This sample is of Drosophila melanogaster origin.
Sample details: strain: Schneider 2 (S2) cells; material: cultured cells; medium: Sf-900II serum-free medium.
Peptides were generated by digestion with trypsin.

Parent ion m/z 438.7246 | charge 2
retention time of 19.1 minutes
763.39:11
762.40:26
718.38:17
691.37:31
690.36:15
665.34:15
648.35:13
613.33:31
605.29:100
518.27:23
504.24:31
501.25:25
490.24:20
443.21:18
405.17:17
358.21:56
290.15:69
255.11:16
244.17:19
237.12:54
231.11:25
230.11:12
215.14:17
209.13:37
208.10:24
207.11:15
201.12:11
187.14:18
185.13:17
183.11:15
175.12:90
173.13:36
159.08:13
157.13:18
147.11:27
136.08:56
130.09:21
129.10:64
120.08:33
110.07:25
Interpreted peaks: 605.29 y5 | 175.12 y1 | 290.15 y2 | 504.24 y4 | 244.17 a3 | 405.17 y3 | 718.38 y6 | 159.08 b2
Leading candidate: ASITVDDR, almost certain
Elemental formula: C35H61N11O15
Monoisotopic mass: 875.4349 Da
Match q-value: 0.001
Measured neutral mass: 875.435 Da
Order not shown by the fragments: A1-S2